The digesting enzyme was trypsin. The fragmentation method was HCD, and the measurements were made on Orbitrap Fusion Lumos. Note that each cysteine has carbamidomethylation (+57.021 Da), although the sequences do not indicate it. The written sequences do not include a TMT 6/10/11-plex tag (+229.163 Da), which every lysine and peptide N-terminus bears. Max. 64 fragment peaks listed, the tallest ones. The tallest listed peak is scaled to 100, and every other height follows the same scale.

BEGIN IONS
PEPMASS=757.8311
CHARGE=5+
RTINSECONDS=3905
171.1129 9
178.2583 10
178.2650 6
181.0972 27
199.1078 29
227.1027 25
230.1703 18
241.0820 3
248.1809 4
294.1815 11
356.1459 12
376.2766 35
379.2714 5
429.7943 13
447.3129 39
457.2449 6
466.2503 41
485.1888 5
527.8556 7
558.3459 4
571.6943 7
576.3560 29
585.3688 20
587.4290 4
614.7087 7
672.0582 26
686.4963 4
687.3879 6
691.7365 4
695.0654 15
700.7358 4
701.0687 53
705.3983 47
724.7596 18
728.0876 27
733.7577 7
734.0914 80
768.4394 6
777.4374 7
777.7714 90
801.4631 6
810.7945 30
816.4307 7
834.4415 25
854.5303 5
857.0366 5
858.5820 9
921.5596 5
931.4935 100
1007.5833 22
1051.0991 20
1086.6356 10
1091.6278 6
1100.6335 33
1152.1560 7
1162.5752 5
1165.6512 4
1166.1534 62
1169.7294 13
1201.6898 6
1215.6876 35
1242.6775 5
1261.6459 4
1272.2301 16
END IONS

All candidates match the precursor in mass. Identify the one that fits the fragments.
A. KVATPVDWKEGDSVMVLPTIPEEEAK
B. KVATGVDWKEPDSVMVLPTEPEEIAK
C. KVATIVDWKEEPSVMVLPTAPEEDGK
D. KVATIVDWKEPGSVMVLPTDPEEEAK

Option A. b and y ion matches: 31 for A, 20 for B, 6 for C and 12 for D.

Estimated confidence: high
Peak identities:
  931.4935 y6
  777.7714 b15(3+)
  734.0914 b14(3+)
  1166.1534 b15(2+)
  701.0687 b13(3+)
  705.3983 y4
  466.2503 y6(2+)
  447.3129 y2
  1215.6876 b16(2+)
  376.2766 y1
  1100.6335 b14(2+)
  810.7945 b16(3+)
  576.3560 y3
  199.1078 int TP
  181.0972 int TP-H2O
  672.0582 b12(3+)
  227.1027 int PE
  834.4415 y5
  1007.5833 b12(2+)
  1051.0991 b13(2+)
  585.3688 b7(2+)
  230.1703 tag ion
  1272.2301 b17(2+)
  1169.7294 b7
  429.7943 b4(2+)
  356.1459 int PEE
  171.1129 int VA
  858.5820 b4
  614.7087 b10(3+)
  571.6943 b9(3+)
  527.8556 b6(2+)
  816.4307 y5-H2O
  1091.6278 b14-H2O(2+)
  457.2449 y6-H2O(2+)
  687.3879 y4-H2O
  1242.6775 y9
  485.1888 int PEEE
  857.0366 b9(2+)
  921.5596 b10(2+)
  379.2714 b3(2+)
  587.4290 b1
  558.3459 y3-H2O
  686.4963 b2